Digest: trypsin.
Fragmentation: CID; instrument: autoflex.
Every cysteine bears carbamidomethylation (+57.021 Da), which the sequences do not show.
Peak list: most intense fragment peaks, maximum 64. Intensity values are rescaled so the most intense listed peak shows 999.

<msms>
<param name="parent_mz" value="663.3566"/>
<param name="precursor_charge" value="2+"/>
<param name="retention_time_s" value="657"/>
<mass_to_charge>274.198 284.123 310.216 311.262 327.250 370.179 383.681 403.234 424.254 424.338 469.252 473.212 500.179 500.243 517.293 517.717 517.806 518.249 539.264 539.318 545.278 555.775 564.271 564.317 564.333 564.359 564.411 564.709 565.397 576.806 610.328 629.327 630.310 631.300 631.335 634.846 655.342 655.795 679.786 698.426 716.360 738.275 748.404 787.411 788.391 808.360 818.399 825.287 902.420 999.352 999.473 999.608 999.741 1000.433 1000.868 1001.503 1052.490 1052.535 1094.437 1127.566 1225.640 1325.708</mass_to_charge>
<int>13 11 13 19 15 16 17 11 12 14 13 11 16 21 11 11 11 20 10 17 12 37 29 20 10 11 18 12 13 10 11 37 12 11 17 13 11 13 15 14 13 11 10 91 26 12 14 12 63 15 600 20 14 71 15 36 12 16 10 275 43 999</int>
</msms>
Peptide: VVKPDASPEEVR
Reliability: very high
Mods: none
Molecular formula: C57H96N16O20
Monoisotopic mass: 1324.6987 Da
Precursor mass error: -0.0 ppm
Intensity explained: 71%
Bond coverage: 8 of 11
Order taken from the database: P8-E9, V11-R12
Annotated peaks:
- PDA internal, 284.123
- b(3)-NH3, 310.216
- y(3), 403.234
- y(9) 2+, 500.243
- b(10)-NH3 2+, 518.249
- b(5), 539.318
- y(10)-NH3 2+, 555.775
- y(5), 629.327
- y(6), 716.360
- y(8), 902.420
- y(9), 999.473
- b(10), 1052.535
- y(10), 1127.566
- p, 1325.708